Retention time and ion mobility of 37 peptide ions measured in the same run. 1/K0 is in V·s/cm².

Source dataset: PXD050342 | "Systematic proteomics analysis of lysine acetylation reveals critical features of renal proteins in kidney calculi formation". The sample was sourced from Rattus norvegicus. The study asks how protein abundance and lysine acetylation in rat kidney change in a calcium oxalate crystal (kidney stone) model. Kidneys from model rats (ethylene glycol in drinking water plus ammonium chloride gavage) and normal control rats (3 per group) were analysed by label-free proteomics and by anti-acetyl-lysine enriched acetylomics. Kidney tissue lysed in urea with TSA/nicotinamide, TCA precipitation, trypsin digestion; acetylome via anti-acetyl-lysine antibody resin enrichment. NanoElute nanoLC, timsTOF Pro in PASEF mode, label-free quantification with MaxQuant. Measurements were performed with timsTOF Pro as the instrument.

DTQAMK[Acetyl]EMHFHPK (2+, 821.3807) RT 18.7 min; 1/K0 = 1.129
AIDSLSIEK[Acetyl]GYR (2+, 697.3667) RT 32.8 min; 1/K0 = 1.003
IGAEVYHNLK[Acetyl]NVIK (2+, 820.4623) RT 37.8 min; 1/K0 = 1.163
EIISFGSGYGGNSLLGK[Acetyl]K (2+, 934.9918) RT 46.6 min; 1/K0 = 1.143
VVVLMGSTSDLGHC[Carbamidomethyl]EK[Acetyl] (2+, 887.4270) RT 36.1 min; 1/K0 = 1.139
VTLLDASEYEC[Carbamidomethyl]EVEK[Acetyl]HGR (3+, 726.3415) RT 37.7 min; 1/K0 = 0.971
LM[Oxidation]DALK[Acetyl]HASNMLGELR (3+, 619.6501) RT 40.8 min; 1/K0 = 0.879
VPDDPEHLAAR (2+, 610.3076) RT 14.4 min; 1/K0 = 0.934
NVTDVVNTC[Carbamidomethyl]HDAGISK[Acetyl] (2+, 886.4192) RT 27.4 min; 1/K0 = 1.103
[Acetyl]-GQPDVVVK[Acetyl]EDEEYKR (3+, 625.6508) RT 23.0 min; 1/K0 = 0.918
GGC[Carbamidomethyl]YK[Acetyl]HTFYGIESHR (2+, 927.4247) RT 20.3 min; 1/K0 = 1.161
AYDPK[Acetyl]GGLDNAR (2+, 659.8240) RT 18.9 min; 1/K0 = 0.963
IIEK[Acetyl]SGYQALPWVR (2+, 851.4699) RT 47.0 min; 1/K0 = 1.084
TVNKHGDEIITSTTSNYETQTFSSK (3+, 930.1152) RT 22.6 min; 1/K0 = 1.030
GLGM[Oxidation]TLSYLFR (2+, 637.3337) RT 51.1 min; 1/K0 = 0.973
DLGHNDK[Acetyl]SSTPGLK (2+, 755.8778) RT 14.2 min; 1/K0 = 1.032
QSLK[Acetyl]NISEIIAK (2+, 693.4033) RT 41.8 min; 1/K0 = 1.067
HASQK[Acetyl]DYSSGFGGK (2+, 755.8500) RT 11.5 min; 1/K0 = 1.020
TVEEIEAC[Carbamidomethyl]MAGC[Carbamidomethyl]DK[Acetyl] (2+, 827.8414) RT 34.9 min; 1/K0 = 1.066
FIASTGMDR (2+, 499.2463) RT 17.4 min; 1/K0 = 0.843
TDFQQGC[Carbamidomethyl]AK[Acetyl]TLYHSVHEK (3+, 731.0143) RT 22.1 min; 1/K0 = 1.002
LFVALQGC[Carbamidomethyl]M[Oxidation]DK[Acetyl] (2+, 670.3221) RT 42.5 min; 1/K0 = 0.983
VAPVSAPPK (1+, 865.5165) RT 12.2 min; 1/K0 = 1.152
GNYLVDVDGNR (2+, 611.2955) RT 24.9 min; 1/K0 = 0.937
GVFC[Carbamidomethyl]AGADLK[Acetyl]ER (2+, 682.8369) RT 29.6 min; 1/K0 = 0.990
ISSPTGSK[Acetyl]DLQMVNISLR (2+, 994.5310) RT 45.5 min; 1/K0 = 1.186
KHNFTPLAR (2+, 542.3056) RT 9.0 min; 1/K0 = 0.912
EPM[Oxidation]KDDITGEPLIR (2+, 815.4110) RT 38.2 min; 1/K0 = 1.067
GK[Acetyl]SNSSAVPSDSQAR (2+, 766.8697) RT 8.4 min; 1/K0 = 1.025
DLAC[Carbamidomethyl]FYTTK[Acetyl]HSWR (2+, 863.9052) RT 37.0 min; 1/K0 = 1.155
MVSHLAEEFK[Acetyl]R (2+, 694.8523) RT 25.0 min; 1/K0 = 1.010
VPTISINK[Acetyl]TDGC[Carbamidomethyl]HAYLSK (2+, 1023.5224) RT 31.5 min; 1/K0 = 1.259
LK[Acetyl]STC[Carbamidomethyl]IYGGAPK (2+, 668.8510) RT 21.0 min; 1/K0 = 1.004
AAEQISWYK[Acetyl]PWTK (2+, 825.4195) RT 45.9 min; 1/K0 = 1.067
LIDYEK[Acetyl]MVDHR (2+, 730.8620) RT 31.0 min; 1/K0 = 1.044
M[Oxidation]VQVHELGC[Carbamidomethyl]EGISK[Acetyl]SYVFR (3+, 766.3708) RT 37.6 min; 1/K0 = 0.936
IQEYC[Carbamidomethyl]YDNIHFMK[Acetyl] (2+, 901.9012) RT 42.5 min; 1/K0 = 1.135